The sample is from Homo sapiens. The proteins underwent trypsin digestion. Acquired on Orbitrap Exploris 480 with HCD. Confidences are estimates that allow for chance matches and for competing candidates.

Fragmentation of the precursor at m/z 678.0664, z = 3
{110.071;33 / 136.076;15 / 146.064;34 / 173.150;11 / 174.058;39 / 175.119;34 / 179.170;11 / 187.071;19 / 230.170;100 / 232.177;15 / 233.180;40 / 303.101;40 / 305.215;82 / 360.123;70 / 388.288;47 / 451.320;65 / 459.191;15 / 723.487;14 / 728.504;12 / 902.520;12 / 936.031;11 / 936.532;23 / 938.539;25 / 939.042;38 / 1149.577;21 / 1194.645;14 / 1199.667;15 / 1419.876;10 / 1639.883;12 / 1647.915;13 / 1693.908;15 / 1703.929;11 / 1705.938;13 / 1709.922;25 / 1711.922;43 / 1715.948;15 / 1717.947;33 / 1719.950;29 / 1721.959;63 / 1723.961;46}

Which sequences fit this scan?
[Acetyl]-MEGVEEK[TMTpro]K[TMTpro]K[TMTpro] (0.99)

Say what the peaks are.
[(146.06, "a1"), (174.06, "b1"), (303.10, "b2"), (305.22, "tag ion"), (360.12, "b3"), (451.32, "y1"), (459.19, "b4"), (1149.58, "b7")]

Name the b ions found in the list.
b1, b2, b3, b4 and b7.

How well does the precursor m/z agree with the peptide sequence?
Compared with the calculated m/z (678.0691), the error amounts to -4.0 ppm.

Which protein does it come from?
Large ribosomal subunit protein uL30 (RPL7, P18124), residues 1 to 9.